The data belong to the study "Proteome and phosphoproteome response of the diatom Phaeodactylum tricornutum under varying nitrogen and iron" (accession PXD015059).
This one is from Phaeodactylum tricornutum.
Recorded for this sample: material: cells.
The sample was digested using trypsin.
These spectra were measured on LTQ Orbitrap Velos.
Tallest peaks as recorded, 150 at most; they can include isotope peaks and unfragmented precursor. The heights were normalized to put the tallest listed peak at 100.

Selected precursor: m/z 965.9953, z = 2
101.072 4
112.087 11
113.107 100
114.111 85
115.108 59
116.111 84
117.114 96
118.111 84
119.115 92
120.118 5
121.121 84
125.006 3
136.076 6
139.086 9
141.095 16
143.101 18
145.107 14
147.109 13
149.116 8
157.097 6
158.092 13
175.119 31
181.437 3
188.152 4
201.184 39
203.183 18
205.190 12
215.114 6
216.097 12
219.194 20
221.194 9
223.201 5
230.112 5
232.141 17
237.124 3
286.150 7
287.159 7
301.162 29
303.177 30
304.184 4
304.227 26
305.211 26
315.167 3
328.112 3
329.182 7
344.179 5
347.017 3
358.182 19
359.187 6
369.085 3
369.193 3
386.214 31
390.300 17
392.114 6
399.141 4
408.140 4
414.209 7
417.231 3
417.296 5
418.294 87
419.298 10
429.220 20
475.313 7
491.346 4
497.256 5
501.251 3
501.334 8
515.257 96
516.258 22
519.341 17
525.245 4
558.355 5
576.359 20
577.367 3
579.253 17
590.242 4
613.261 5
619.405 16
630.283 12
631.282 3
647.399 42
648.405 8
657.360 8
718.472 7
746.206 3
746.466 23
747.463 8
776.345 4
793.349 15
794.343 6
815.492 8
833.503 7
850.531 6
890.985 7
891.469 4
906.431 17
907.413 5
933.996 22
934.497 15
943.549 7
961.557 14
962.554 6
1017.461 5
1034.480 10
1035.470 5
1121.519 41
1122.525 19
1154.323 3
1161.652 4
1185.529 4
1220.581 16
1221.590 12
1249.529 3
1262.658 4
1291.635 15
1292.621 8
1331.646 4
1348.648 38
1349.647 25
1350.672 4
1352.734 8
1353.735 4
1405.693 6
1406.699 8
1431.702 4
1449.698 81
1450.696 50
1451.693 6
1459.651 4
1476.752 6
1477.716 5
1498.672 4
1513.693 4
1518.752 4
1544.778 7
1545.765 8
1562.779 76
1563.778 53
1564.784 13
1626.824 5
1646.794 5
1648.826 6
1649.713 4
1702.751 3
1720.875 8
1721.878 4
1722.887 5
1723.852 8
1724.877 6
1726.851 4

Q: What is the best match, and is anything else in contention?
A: (itraq8)-LTGAVSQLYDEM(ox)AGR (99%)

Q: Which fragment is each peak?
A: 175.119 [y1], 232.141 [y2], 303.177 [y3], 579.253 [y5], 1185.529 [y10], 1513.693 [y14], 418.294 [b1], 519.341 [b2], 576.359 [b3], 647.399 [b4], 746.466 [b5], 833.503 [b6], 961.557 [b7], 1352.734 [b10], 158.092 [y1-NH3], 215.114 [y2-NH3], 286.150 [y3-NH3], 386.214 [y4-CH4SO], 515.257 [y5-CH4SO], 630.283 [y6-CH4SO], 793.349 [y7-CH4SO], 906.431 [y8-CH4SO], 1034.480 [y9-CH4SO], 1121.519 [y10-CH4SO], 1220.581 [y11-CH4SO], 1348.648 [y13-CH4SO], 1449.698 [y14-CH4SO], 501.334 [b2-H2O], 558.355 [b3-H2O], 815.492 [b6-H2O], 943.549 [b7-H2O], 390.300 [a1], 491.346 [a2], 619.405 [a4], 718.472 [a5], 933.996 [precursor-CH4SO(2+)], 230.112 [internal TGA], 315.167 [internal VSQ], 329.182 [internal SQL], 408.140 [internal YDE], 101.072 [imm. Q], 112.087 [imm. R-NH3], 136.076 [imm. Y], 305.211 [cleaved tag], 113.107 [reporter], 114.111 [reporter], 115.108 [reporter], 116.111 [reporter], 117.114 [reporter], 118.111 [reporter], 119.115 [reporter], 120.118 [reporter], 121.121 [reporter], 419.298 [b1 iso1], 516.258 [y5-CH4SO iso1], 577.367 [b3 iso1], 631.282 [y6-CH4SO iso1], 648.405 [b4 iso1], 747.463 [b5 iso1], 934.497 [precursor-CH4SO(2+) iso1], 962.554 [b7 iso1], 1122.525 [y10-CH4SO iso1], 1221.590 [y11-CH4SO iso1], 1349.647 [y13-CH4SO iso1], 1353.735 [b10 iso1], 1450.696 [y14-CH4SO iso1], 1451.693 [y14-CH4SO iso2]

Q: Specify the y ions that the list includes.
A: y1, y2, y3, y5, y10 and y14.

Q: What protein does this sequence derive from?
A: 60S ribosomal protein L18a (PTTT1_LOCUS14136, A0A8J9T2G5), residues 102 to 116.

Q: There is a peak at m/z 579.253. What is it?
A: The signal at m/z 579.253 is annotated y5: the last 5 residues (EMAGR), charge 1+.

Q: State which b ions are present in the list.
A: b1, b2, b3, b4, b5, b6, b7 and b10.